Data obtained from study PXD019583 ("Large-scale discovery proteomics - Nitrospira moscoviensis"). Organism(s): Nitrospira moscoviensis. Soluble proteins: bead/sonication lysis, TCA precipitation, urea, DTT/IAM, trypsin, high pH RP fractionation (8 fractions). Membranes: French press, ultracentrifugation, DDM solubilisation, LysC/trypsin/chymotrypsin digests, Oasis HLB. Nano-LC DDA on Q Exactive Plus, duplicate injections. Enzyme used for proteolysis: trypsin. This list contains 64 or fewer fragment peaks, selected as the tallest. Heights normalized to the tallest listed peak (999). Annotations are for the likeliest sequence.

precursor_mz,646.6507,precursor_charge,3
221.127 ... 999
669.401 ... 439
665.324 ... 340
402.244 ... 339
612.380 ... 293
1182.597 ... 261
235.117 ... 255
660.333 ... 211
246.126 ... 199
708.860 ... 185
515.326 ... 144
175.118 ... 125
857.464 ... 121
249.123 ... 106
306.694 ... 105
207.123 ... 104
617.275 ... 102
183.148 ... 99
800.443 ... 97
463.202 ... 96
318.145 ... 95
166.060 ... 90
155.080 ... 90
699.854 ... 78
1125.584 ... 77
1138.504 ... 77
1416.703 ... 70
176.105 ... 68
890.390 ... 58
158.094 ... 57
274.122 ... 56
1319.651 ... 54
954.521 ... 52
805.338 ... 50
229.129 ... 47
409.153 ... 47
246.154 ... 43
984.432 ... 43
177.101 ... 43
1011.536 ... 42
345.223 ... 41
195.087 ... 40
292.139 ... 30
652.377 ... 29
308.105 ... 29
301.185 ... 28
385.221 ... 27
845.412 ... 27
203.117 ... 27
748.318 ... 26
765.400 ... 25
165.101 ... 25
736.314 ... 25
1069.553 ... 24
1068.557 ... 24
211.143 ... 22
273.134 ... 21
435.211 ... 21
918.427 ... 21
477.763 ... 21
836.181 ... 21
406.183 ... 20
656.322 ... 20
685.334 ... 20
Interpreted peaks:
155.08,int GP
158.09,y1-NH3
175.12,y1
183.15,int IP-CO
195.09,int HG
207.12,int PH-CO
211.14,int IP
221.13,a2
229.13,y2-NH3
235.12,int PH
246.13,int C(+57.02)I-CO
246.15,y2
249.12,b2
274.12,int C(+57.02)I
292.14,int PHG
306.69,y6²⁺
308.11,int FC(+57.02)
345.22,y3
385.22,y4-NH3
402.24,y4
406.18,int PHGGG
409.15,b3
463.20,int PHGGGG
477.76,y10²⁺
515.33,y5
612.38,y6
652.38,y7-NH3
660.33,y15²⁺
669.40,y7
708.86,y16²⁺
765.40,y17²⁺
800.44,y8
845.41,y18²⁺
857.46,y9
954.52,y10
984.43,b10
1011.54,y11
1068.56,y12
1069.55,y12+i
1125.58,y13
1138.50,b12
1182.60,y14
1319.65,y15
1416.70,y16
Possible identities:
#1 TFC(+57.02)IPHGGGGPGMGPIGVAR [0.99]
Formula: C84H132N26O23S2
Monoisotopic mass: 1936.9400 Da
Mass error: -5.0 ppm
Share of listed intensity explained: 82%
Protein match: Glycine dehydrogenase (decarboxylating) (gcvP, A0A0K2G6R6)
Observed mass: 1936.930 Da
Stretches of unproven order: T1-F2